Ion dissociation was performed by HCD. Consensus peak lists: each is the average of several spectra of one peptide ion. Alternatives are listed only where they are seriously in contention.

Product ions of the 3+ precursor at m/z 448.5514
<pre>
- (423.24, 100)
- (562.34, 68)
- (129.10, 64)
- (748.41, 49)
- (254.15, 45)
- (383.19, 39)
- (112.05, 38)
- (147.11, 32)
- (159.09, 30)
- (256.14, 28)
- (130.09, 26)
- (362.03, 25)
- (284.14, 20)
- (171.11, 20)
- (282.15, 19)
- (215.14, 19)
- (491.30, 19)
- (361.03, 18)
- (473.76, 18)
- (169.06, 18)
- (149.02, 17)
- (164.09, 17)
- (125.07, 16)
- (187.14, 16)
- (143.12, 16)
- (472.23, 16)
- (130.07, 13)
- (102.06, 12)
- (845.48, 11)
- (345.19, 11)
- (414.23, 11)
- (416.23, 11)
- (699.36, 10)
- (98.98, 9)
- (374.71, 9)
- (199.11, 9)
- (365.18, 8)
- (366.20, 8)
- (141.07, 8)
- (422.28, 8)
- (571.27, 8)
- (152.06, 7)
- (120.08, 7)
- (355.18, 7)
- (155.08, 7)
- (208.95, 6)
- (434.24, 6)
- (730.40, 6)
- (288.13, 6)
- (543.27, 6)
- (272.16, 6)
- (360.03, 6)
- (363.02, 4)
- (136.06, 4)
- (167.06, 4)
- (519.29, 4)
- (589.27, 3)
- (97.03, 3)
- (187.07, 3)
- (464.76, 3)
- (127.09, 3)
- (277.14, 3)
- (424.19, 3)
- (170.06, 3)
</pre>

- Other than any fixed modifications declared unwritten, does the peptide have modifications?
  Yes. Modification(s): phosphorylation on S8.

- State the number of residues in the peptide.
  It has 11 residues.

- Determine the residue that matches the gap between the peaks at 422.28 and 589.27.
  Gap 166.99: serine (S) with phosphorylation, residue mass 167.00.

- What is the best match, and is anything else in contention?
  {"EGITPWAS(ph)FKK": "firm, 99%"}

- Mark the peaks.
  - 423.24: y(7)-H3PO4^2
- 562.34: y(5)-H3PO4
- 129.10: y(1)-H2O
- 748.41: y(6)-H3PO4
- 383.19: b(4)-H2O
- 147.11: y(1)
- 159.09: imm. W
- 256.14: int. PW-CO
- 130.09: y(1)-NH3
- 284.14: int. PW
- 171.11: int. GI
- 282.15: b(3)-H2O
- 215.14: int. IT
- 491.30: y(4)-H3PO4
- 473.76: y(8)-H3PO4^2
- 169.06: b(2)-H2O
- 187.14: int. IT-CO
- 143.12: int. GI-CO
- 472.23: y(7)^2
- 102.06: a(1)
- 374.71: y(6)-H3PO4^2
- 199.11: int. TP
- 422.28: y(3)
- 571.27: y(4)-H2O
- 120.08: imm. F
- 355.18: int. PWA
- 272.16: a(3)
- 589.27: y(4)
- 187.07: b(2)

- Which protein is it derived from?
  A-kinase anchor protein 12 (Akap12, Q9WTQ5), residues 591 to 601.

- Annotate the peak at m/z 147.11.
  The peak at m/z 147.11 comes from y(1), that is, the last residue (K), charge 1+.

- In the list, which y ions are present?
  y1, y3, y4 and y7.

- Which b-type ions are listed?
  b2.